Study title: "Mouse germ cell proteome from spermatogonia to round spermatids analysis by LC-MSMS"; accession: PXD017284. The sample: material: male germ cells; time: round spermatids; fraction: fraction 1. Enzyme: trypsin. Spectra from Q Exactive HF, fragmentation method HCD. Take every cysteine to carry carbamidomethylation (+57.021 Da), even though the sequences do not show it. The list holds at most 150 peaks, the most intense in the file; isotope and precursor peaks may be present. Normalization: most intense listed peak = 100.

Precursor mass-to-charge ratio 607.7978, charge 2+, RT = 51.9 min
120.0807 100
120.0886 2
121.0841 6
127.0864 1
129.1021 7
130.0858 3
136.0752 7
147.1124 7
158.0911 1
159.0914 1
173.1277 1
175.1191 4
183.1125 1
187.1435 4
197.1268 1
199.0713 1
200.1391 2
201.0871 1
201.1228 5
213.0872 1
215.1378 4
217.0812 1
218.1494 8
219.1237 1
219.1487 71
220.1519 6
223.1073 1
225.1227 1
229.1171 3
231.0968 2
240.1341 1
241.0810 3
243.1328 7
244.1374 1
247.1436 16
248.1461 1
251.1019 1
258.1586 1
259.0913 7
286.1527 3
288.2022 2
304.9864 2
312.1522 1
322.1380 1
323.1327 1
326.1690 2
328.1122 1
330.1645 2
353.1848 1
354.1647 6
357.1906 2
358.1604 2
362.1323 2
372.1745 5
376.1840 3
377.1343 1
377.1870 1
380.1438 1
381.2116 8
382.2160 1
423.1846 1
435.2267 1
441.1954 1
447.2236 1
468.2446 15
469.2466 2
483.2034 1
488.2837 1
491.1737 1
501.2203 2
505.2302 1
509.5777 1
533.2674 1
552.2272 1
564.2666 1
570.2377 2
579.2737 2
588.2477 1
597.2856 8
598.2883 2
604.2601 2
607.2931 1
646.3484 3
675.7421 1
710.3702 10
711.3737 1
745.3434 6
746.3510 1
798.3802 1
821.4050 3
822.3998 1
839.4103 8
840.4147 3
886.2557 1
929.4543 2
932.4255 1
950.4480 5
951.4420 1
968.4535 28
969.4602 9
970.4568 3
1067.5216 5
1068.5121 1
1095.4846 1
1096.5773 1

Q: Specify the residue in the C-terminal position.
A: K, that is, lysine.

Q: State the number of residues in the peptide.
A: Length: 10 residues.

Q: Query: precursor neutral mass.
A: 1213.581 Da [(m/z − 1.00728) × 2].

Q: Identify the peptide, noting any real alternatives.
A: FVEELESYAK
Confidence in the match: 99%

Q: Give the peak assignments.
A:
y1 147.1124
y2 218.1494
y3 381.2116
y4 468.2446
y5 597.2856
y6 710.3702
y7 839.4103
y8 968.4535
y9 1067.5216
b2 247.1436
b3 376.1840
b4 505.2302
y1-H2O 129.1021
y1-NH3 130.0858
y2-H2O 200.1391
y2-NH3 201.1228
y5-H2O 579.2737
y7-H2O 821.4050
y8-H2O 950.4480
a2 219.1487
int ES-H2O 199.0713
int EL-CO 215.1378
int ES 217.0812
int SY-CO 223.1073
int EL-H2O 225.1227
int VE 229.1171
int EE-CO 231.0968
int EE-H2O 241.0810
int EL 243.1328
int SY 251.1019
int EE 259.0913
int LES-H2O 312.1522
int SYA 322.1380
int LES 330.1645
int EEL-H2O 354.1647
int VEE 358.1604
int ESY-H2O 362.1323
int EEL 372.1745
int ESY 380.1438
int EELE 501.2203
imm F 120.0807
imm Y 136.0752
imm F iso1 121.0841
a2 iso1 220.1519
int EL iso1 244.1374
b2 iso1 248.1461
b3 iso1 377.1870
y3 iso1 382.2160
y4 iso1 469.2466
y5 iso1 598.2883
y6 iso1 711.3737
y7 iso1 840.4147
y8 iso1 969.4602
y8 iso2 970.4568

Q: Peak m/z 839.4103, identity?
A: Peak at m/z 839.4103, assigned y7: the last 7 residues (ELESYAK), charge 1+.

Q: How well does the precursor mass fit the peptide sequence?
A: Theoretical m/z = 607.8006, thus error = -4.6 ppm.

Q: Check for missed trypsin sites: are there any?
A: No missed sites.